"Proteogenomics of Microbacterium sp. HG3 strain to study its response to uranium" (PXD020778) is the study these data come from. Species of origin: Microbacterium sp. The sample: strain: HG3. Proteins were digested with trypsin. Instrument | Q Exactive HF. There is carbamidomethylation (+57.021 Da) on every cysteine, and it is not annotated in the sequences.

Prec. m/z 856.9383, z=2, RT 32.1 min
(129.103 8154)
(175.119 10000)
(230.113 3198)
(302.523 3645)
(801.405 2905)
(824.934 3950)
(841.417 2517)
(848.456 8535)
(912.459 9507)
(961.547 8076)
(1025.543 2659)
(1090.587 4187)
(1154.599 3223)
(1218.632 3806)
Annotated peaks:
ion	m/z
y1	175.119
y7	841.417
y8	912.459
y9	1025.543
y10	1154.599
b8	801.405
y8-CH4SO	848.456
y9-CH4SO	961.547
y10-CH4SO	1090.587
prec-CH4SO^2	824.934
int. TQ	230.113
Call: KGSGTQEIATTM[+15.9949]AFVR (prob. 0.90)
Mods: oxidation on M12
Calculated monoisotopic mass: 1711.8563 Da
Mass error: +3.3 ppm
Share of listed intensity explained: 79%